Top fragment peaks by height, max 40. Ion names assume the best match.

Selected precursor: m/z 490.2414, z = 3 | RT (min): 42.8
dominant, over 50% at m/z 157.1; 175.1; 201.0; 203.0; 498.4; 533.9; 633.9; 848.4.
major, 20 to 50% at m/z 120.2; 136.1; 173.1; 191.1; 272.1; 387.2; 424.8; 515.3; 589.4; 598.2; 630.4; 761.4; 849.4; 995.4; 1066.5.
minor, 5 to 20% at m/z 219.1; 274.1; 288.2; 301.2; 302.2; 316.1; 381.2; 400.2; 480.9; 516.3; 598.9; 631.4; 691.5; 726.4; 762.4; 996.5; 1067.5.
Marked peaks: 120.2 (imm F) | 157.1 (y1-H2O) | 175.1 (y1) | 203.0 (b2) | 274.1 (b3) | 288.2 (y2) | 302.2 (b6-H2O^2+) | 381.2 (y6^2+) | 387.2 (y3) | 424.8 (y7^2+) | 498.4 (y8^2+) | 515.3 (y4) | 516.3 (y4 M+1) | 533.9 (y9^2+) | 598.2 (y10^2+) | 630.4 (y5) | 631.4 (y5 M+1) | 633.9 (y11^2+) | 691.5 (y12^2+) | 761.4 (y6) | 762.4 (y6 M+1) | 848.4 (y7) | 849.4 (y7 M+1) | 995.4 (y8) | 996.5 (y8 M+1) | 1066.5 (y9) | 1067.5 (y9 M+1)
Candidate peptides: {"SDAEAFSMDKVLR": 0.99}
Formula: C62H101N17O22S
Calculated monoisotopic mass: 1467.7028 Da
Cleavages seen: 12 of 12
Observed mass: 1467.702 Da
Residues the ladder does not order: none

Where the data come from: Proteins were cut into peptides with trypsin. The mass spectrometer used was Orbitrap Fusion, with HCD as the fragmentation method. Fragment m/z values are accurate only to about 0.5.